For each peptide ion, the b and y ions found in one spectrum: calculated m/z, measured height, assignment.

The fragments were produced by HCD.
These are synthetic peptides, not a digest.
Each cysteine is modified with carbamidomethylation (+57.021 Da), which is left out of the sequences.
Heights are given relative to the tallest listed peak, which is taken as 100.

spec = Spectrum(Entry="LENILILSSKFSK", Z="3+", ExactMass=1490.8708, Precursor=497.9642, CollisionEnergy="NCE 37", productMz=np.array([147.113, 234.145, 243.134, 357.177, 381.213, 470.261, 509.308, 583.345, 596.340, 683.372, 796.456, 909.540, 1022.624, 1135.708]), relInt=np.array([46, 18, 55, 74, 44, 30, 21, 13, 15, 97, 100, 55, 39, 11]), ann=["y1", "y2", "b2", "b3", "y3", "b4", "y4", "b5", "y5", "y6", "y7", "y8", "y9", "y10"])

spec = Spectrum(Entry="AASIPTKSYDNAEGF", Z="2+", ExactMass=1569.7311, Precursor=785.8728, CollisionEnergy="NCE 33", productMz=np.array([143.081, 166.086, 223.108, 230.114, 343.198, 352.150, 423.187, 574.783, 610.301, 614.778, 756.425, 902.353, 919.488, 1030.448, 1034.515, 1131.495, 1148.558, 1219.595, 1228.548, 1348.638]), relInt=np.array([33, 63, 51, 100, 11, 6, 3, 2, 4, 5, 3, 2, 2, 4, 9, 4, 5, 5, 44, 3]), ann=["b2", "y1", "y2", "b3", "b4", "y3", "y4", "b11++", "b12++", "y11++", "b8", "y8", "b9", "y9", "b10", "y10", "b11", "b12", "y11", "b13"])

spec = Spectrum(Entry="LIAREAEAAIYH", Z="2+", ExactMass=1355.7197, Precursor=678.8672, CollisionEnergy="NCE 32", productMz=np.array([156.077, 227.175, 319.140, 427.740, 432.224, 454.314, 463.259, 503.261, 574.298, 654.393, 783.436, 854.473, 925.510, 1038.594, 1130.559, 1201.658]), relInt=np.array([100, 1, 50, 6, 4, 2, 4, 2, 2, 1, 8, 8, 49, 61, 1, 52]), ann=["y1", "b2", "y2", "b8++", "y3", "b4", "b9++", "y4", "y5", "b6", "b7", "b8", "b9", "b10", "y10", "b11"])

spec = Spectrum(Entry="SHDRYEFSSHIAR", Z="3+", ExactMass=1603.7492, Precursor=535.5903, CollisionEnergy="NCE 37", productMz=np.array([175.119, 225.098, 246.156, 248.617, 248.653, 292.169, 330.148, 335.685, 340.125, 359.240, 394.670, 409.219, 468.204, 496.226, 496.299, 511.720, 583.331, 623.765, 633.323, 659.290, 670.363, 690.836, 759.366, 788.332, 817.432, 935.401, 946.474, 1022.433, 1109.465]), relInt=np.array([76, 90, 44, 14, 71, 22, 15, 17, 10, 100, 60, 10, 34, 13, 61, 20, 73, 6, 31, 7, 66, 94, 11, 68, 36, 15, 9, 15, 20]), ann=["y1", "b2", "y2", "b4++", "y4++", "y5++", "b5++", "y6++", "b3", "y3", "b6++", "y7++", "b7++", "b4", "y4", "b8++", "y5", "b10++", "y10++", "b5", "y6", "y11++", "y12++", "b6", "y7", "b7", "y8", "b8", "b9"])

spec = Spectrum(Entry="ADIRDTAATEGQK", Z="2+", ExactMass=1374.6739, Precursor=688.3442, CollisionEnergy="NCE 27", productMz=np.array([147.113, 332.193, 461.235, 562.283, 571.283, 595.312, 743.368, 805.405, 814.405, 915.453, 1044.496, 1101.517, 1229.576]), relInt=np.array([3, 5, 1, 2, 1, 100, 1, 1, 3, 3, 5, 2, 3]), ann=["y1", "y3", "y4", "y5", "b5", "y11++", "b7", "y8", "b8", "b9", "b10", "b11", "b12"])

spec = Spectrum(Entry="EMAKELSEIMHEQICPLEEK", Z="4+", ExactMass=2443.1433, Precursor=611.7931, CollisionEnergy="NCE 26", productMz=np.array([276.155, 308.171, 388.186, 405.198, 518.282, 615.335, 641.808, 705.015, 707.329, 714.828, 728.694, 763.871, 772.374, 775.365, 778.858, 828.392, 835.400, 871.908, 888.450, 992.971]), relInt=np.array([5, 11, 6, 6, 5, 100, 5, 4, 12, 4, 8, 12, 4, 16, 13, 14, 13, 11, 1, 1]), ann=["y2", "y5++", "y6++", "y3", "y4", "y5", "y10++", "y17+++", "y11++", "b12++", "y18+++", "y12++", "y19+++", "y6", "b13++", "y13++", "b14++", "y14++", "y7", "y16++"])

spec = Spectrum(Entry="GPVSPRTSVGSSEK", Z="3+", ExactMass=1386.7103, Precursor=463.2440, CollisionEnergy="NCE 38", productMz=np.array([147.113, 155.081, 254.150, 276.155, 341.182, 363.187, 438.235, 450.219, 475.749, 507.241, 524.275, 567.791, 606.309, 617.325, 693.341, 782.416, 794.389, 881.484, 950.490, 1047.543, 1134.575]), relInt=np.array([50, 100, 6, 13, 4, 14, 2, 7, 2, 16, 31, 81, 4, 52, 4, 2, 6, 1, 1, 6, 2]), ann=["y1", "b2", "b3", "y2", "b4", "y3", "b5", "y4", "y9++", "y5", "y10++", "y11++", "y6", "y12++", "y7", "b8", "y8", "b9", "y9", "y10", "y11"])